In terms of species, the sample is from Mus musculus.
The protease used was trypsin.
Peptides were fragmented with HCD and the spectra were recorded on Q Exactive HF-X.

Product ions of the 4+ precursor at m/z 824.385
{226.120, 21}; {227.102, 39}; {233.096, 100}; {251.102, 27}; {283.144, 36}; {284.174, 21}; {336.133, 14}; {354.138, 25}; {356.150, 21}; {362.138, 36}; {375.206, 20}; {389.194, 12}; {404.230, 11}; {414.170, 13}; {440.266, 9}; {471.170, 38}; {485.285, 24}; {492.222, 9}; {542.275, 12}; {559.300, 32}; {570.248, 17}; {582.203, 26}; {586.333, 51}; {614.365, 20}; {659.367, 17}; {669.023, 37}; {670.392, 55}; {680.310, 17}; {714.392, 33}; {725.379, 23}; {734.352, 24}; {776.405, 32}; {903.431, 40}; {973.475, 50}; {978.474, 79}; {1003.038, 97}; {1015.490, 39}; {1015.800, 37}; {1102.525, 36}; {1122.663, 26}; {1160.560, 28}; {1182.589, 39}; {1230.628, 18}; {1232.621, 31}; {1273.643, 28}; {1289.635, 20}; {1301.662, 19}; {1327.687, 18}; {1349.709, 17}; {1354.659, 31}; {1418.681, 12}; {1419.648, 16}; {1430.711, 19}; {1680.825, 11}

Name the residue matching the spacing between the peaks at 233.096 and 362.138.
The step is 129.042; glutamate (E) has residue mass 129.043 and matches it.

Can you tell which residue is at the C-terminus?
K, lysine.

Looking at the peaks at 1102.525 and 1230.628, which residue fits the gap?
The spacing comes out at 128.103. That corresponds to lysine (K), residue mass 128.095.

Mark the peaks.
284.174,y2 +HK
559.300,y4 +QF
973.475,y7 +LWD
1102.525,y8 +E
1230.628,y9 +K
1301.662,y10 +A
1430.711,y11 +E
1680.825,y13 +HL
1003.038,y16^2+ +PKV
669.023,y16^3+
1182.589,y19^2+ +EDD
1289.635,y21^2+ +DV
1418.681,y23^2+ +EE
978.474,y24^3+ +P
233.096,b2 +TM
362.138,b3 +E
542.275,y4-NH3
227.102,int EP
471.170,int PEED

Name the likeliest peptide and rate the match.
TMEPEEDVEDDPKVHLEAKELWDQFHK (high, 99%)

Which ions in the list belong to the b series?
b2 and b3.

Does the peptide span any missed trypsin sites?
The chain stayed uncut after K13 and K19, which makes 2.

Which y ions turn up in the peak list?
y2, y4, y7, y8, y9, y10, y11, y13, y16, y19, y21, y23 and y24.